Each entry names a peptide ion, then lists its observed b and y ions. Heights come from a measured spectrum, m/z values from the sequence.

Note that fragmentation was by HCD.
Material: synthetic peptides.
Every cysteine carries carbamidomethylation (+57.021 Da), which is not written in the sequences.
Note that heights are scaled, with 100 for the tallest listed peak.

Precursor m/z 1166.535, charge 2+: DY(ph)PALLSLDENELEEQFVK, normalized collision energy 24
147.11|7 "y1"
359.06|11 "b2"
393.25|9 "y3"
527.15|56 "b4"
640.24|70 "b5"
650.35|10 "y5"
753.32|74 "b6"
779.39|13 "y6"
840.35|8 "b7"
892.48|8 "y7"
987.51|100 "y17++"
1021.52|9 "y8"
1135.56|13 "y9"
1264.61|9 "y10"
1379.63|40 "y11"
1492.72|9 "y12"
1579.75|45 "y13"

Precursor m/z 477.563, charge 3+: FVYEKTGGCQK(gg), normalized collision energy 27
247.14|39 "b2"
261.16|23 "y1"
389.21|5 "y2"
410.21|2 "b3"
446.72|7 "y7++"
511.24|7 "y8++"
549.24|6 "y3"
592.77|100 "y9++"
606.27|7 "y4"
642.31|12 "y10++"
663.29|8 "y5"
764.34|14 "y6"
892.43|19 "y7"
1021.47|5 "y8"

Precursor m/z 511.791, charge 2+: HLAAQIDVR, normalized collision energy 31
175.12|12 "y1"
251.15|68 "b2"
274.19|80 "y2"
322.19|8 "b3"
393.22|6 "b4"
521.28|5 "b5"
630.36|5 "y5"
634.37|2 "b6"
701.39|16 "y6"
749.39|28 "b7"
772.43|100 "y7"
885.52|31 "y8"

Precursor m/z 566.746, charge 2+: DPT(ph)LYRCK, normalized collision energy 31
147.11|8 "y1"
213.09|16 "b2"
307.14|10 "y2"
370.20|15 "y5++"
394.10|17 "b3"
463.24|19 "y3"
507.19|3 "b4"
509.23|72 "y7++"
626.31|100 "y4"
739.39|82 "y5"
826.35|2 "b6"
920.41|4 "y6"

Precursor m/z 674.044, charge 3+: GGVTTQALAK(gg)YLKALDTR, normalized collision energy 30
115.05|2 "b2"
175.12|3 "y1"
214.12|20 "b3"
276.17|100 "y2"
315.17|23 "b4"
352.21|3 "y6++"
391.19|5 "y3"
408.75|1 "y7++"
416.21|5 "b5"
490.28|4 "y8++"
504.28|5 "y4"
521.29|2 "b10++"
544.27|1 "b6"
575.31|19 "y5"
611.35|12 "y9++"
615.31|3 "b7"
646.87|32 "y10++"
703.41|58 "y6"
728.39|3 "b8"
738.93|85 "y12++"
799.43|3 "b9"
802.96|64 "y13++"
816.49|10 "y7"
853.48|82 "y14++"
872.98|4 "b16++"
904.01|70 "y15++"
953.54|2 "y16++"
979.56|12 "y8"
1041.57|1 "b10"
1221.69|4 "y9"
1292.73|7 "y10"
1405.82|2 "y11"

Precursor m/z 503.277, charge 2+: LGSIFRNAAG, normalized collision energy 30
147.08|18 "y2"
171.11|38 "b2"
258.14|29 "b3"
374.71|6 "y7++"
394.72|5 "b7++"
430.24|15 "b8++"
488.26|20 "y5"
635.33|100 "y6"
674.40|6 "b6"
748.41|26 "y7"
788.44|7 "b7"
835.44|60 "y8"
859.48|25 "b8"
892.46|90 "y9"

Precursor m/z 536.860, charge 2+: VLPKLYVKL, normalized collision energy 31
132.10|6 "y1"
213.16|25 "b2"
260.20|11 "y2"
359.27|2 "y3"
382.26|2 "y6++"
430.78|100 "y7++"
487.33|8 "y8++"
522.33|4 "y4"
551.39|1 "b5"
635.41|9 "y5"
714.45|4 "b6"
763.51|4 "y6"
813.52|5 "b7"
860.56|56 "y7"

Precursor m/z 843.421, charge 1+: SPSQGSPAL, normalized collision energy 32
185.09|33 "b2"
203.14|6 "y2"
272.12|10 "b3"
300.19|100 "y3"
387.22|20 "y4"
400.18|34 "b4"
444.25|3 "y5"
457.20|35 "b5"
544.24|65 "b6"
572.30|7 "y6"
641.29|5 "b7"
659.34|4 "y7"
712.33|13 "b8"
756.39|9 "y8"

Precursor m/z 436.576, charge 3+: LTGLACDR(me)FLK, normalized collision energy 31
147.11|31 "y1"
215.14|25 "b2"
260.20|8 "y2"
272.16|18 "b3"
407.27|5 "y3"
426.72|15 "y6++"
462.24|67 "y7++"
518.78|33 "y8++"
547.29|100 "y9++"
577.38|23 "y4"
597.82|73 "y10++"
692.41|21 "y5"
852.44|53 "y6"
923.48|89 "y7"
1036.56|6 "y8"
1048.52|8 "b9"
1093.58|3 "y9"

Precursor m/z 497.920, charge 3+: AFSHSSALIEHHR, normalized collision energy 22
175.12|8 "y1"
219.11|15 "b2"
225.12|9 "y3++"
289.64|6 "y4++"
306.14|4 "b3"
312.18|9 "y2"
346.19|10 "y5++"
401.20|3 "b8++"
402.73|4 "y6++"
443.20|4 "b4"
449.24|18 "y3"
457.74|3 "b9++"
481.76|6 "y8++"
522.26|2 "b10++"
525.28|28 "y9++"
530.24|2 "b5"
578.28|25 "y4"
590.79|10 "b11++"
593.81|27 "y10++"
637.32|100 "y11++"
659.32|9 "b12++"
688.30|9 "b7"
691.36|10 "y5"
710.86|4 "y12++"
801.39|19 "b8"
914.47|5 "b9"
1043.52|5 "b10"
1049.55|2 "y9"